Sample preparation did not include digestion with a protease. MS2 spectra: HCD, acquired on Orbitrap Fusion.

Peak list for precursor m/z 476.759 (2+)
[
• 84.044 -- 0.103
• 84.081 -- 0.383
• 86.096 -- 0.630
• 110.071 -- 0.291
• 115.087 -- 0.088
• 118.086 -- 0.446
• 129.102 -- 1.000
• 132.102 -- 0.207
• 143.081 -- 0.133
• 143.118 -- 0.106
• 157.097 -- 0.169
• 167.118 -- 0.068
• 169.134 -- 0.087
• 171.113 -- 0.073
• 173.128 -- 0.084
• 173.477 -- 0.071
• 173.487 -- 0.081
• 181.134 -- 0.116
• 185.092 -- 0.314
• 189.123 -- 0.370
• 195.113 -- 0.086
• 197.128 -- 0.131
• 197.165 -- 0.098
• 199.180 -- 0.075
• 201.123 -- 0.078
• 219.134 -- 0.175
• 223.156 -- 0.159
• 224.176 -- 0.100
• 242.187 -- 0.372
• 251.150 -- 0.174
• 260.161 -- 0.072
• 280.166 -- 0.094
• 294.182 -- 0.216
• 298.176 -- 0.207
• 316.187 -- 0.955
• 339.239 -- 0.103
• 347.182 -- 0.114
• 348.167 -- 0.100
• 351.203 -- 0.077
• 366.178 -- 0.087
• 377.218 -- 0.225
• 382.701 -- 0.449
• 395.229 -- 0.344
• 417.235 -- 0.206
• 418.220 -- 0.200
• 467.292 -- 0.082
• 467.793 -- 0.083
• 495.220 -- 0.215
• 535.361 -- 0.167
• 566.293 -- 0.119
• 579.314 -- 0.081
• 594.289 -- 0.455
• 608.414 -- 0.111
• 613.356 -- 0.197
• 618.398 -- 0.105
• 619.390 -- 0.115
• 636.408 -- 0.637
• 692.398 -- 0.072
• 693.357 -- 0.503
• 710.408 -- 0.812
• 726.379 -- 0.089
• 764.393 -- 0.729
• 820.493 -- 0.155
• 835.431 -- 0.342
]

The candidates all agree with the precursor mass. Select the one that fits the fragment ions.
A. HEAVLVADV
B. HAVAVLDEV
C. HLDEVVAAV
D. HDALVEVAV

(C)

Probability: 0.99
Ion assignments: imm(E-H2O) = 84.044 | imm(L/I) = 86.096 | imm(H) = 110.071 | y1 = 118.086 | y2-H2O = 171.113 | y2 = 189.123 | a2 = 223.156 | b2 = 251.150 | y3 = 260.161 | b6^2 = 347.182 | b3-H2O = 348.167 | b3 = 366.178 | b7^2 = 382.701 | b8^2 = 418.220 | b4 = 495.220 | a5 = 566.293 | b5 = 594.289 | b6 = 693.357 | b7 = 764.393 | b8 = 835.431
Probable second peptide in the scan: KIPPVTPSI (2+, m/z 476.30): y1 = 132.102 | y2 = 219.134 | b2 = 242.187 | y3 = 316.187 | b3 = 339.239 | y4 = 417.235 | b5 = 535.361 | y6 = 613.356 | b6 = 636.408 | y7 = 710.408 | b8 = 820.493